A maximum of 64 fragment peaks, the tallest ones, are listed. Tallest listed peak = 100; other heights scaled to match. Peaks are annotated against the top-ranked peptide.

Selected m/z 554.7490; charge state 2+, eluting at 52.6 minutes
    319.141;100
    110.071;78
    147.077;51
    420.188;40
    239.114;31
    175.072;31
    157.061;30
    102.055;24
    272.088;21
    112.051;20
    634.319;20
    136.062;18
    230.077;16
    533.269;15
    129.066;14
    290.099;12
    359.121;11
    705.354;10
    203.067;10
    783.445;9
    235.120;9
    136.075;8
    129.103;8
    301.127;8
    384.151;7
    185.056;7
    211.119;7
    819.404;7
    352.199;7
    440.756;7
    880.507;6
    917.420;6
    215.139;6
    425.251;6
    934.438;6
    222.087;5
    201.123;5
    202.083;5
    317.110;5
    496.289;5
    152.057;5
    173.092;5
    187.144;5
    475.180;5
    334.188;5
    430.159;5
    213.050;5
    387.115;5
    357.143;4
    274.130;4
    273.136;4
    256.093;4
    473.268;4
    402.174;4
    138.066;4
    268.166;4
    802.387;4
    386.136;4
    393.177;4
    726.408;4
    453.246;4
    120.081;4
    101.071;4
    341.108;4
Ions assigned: Imm-H = 110.071, Imm-Y = 136.075, a2 = 147.077, b2-H2O = 157.061, int. AT = 173.092, b2 = 175.072, int. SD-H2O = 185.056, int. TL-CO = 187.144, int. DN-CO = 202.083, int. SD = 203.067, int. TH-CO = 211.119, int. TL = 215.139, int. DN = 230.077, int. TH = 239.114, b3-H2O = 272.088, b3 = 290.099, y2-H2O = 301.127, int. SDN = 317.110, y2 = 319.141, int. LTH-H2O = 334.188, int. LTH = 352.199, b4-H2O = 386.136, b4-NH3 = 387.115, y3-H2O = 402.174, y3 = 420.188, int. TLTH = 453.246, b5 = 475.180, y4 = 533.269, y5 = 634.319, y6 = 705.354, y7 = 819.404, y8 = 934.438
Best hit: SSDNATLTHY
ID confidence: secure, 99%
Chemical formula: C46H69N13O19; Precursor mass error: +0.2 ppm; Share of listed intensity explained: 71%; Backbone bonds with an ion: 7 of 9; Precursor neutral mass: 1107.483 Da; Residues whose order the peaks leave open: H9-Y10

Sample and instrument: The material is from Homo sapiens. Sample conditions: material: peripheral blood mononuclear cells; clinical group: acute myeloid leukemia; extract: HLA-bound peptides (immunoprecipitation). The peptides went into the measurement without being digested by a protease. The fragmentation method was HCD.